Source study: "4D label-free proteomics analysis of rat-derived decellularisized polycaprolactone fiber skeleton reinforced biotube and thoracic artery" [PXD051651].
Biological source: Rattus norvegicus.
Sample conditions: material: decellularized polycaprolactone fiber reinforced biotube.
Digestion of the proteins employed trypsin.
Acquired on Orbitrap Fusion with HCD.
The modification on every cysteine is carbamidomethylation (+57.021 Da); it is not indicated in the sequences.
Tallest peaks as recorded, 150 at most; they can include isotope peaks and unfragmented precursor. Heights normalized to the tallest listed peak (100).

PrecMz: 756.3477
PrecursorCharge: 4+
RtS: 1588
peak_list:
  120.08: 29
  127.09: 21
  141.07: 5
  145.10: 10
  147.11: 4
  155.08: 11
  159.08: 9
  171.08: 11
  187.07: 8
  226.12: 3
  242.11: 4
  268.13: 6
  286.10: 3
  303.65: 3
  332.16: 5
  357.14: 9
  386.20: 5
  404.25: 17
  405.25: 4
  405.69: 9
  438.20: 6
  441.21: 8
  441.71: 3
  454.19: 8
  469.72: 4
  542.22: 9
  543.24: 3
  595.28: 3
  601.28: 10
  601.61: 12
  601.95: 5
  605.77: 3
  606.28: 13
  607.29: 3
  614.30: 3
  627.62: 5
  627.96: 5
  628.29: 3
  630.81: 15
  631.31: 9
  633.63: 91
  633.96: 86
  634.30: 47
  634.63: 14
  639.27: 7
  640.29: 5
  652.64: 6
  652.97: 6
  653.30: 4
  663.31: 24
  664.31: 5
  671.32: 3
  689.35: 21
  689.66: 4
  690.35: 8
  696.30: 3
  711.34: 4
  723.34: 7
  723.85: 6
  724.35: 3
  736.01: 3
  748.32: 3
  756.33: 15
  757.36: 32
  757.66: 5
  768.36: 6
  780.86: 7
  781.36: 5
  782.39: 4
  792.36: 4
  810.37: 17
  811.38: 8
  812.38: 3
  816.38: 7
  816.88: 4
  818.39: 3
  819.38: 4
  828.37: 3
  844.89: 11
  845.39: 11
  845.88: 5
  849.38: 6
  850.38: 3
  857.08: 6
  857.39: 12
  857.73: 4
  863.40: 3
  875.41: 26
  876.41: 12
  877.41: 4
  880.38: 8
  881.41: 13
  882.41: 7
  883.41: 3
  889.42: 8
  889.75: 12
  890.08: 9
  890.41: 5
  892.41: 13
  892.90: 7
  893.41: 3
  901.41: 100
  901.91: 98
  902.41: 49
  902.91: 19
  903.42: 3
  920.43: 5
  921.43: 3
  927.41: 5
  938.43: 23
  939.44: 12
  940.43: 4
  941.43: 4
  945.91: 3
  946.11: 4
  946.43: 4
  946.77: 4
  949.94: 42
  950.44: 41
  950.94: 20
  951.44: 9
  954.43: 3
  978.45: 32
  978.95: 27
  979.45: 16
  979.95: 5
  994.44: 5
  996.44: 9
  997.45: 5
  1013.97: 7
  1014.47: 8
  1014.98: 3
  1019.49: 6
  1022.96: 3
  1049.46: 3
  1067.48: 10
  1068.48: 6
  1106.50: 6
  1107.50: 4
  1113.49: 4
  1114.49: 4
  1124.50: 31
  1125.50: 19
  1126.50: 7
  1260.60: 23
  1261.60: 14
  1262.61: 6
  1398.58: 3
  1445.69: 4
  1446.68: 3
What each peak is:
  633.63 y20^3
  633.96 y20^3 M+1
  634.30 y20^3 M+2
  949.94 y20^2
  950.44 y20^2 M+1
  978.45 y21^2
  1124.50 b13
  120.08 imm. F
  978.95 y21^2 M+1
  875.41 y9
  127.09 int GP-28
  689.35 y7
  950.94 y20^2 M+2
  1125.50 b13 M+1
  404.25 y4
  979.45 y21^2 M+2
  634.63 y20^3 M+3
  876.41 y9 M+1
  889.75 y29^3 M+1
  857.39 y9-18
  171.08 int P[Oxidation]G
  155.08 int GP
  1067.48 b12
  951.44 y20^2 M+3
  542.22 int P[Oxidation]GADGQ
  159.08 a2
  996.44 b11
  357.14 b4
  890.08 y29^3 M+2
  187.07 b2
  889.42 y29^3
  454.19 b5
  690.35 y7 M+1
  1014.47 y22^2 M+1
  1013.97 y22^2
  1126.50 b13 M+2
  652.64 y21^3
  438.20 int P[Oxidation]GPP[Oxidation]G
  268.13 int P[Oxidation]GP
  1068.48 b12 M+1
  1106.50 b13-18
  652.97 y21^3 M+1
  849.38 b10
  857.08 y28^3
  890.41 y29^3 M+3
  979.95 y21^2 M+3
  386.20 int AKGE
  997.45 b11 M+1
  242.11 int QP[Oxidation]
  405.25 y4 M+1
  147.11 y1
  653.30 y21^3 M+2
  877.41 y9 M+2
  792.36 b9
  1107.50 b13-18 M+1
  819.38 y27^3
  946.11 y31^3
  850.38 b10 M+1
  818.39 y8
  828.37 y18-17^2
  614.30 y13-17^2
  1014.98 y22^2 M+2
  543.24 int P[Oxidation]GDTGV
  1049.46 b12-18
  226.12 int GPA
  286.10 int P[Oxidation]GD
ID: GEP[Oxidation]GPP[Oxidation]GPAGFAGP[Oxidation]P[Oxidation]GADGQP[Oxidation]GAKGEP[Oxidation]GDTGVK (0.35)
Observed mass: 3021.362 Da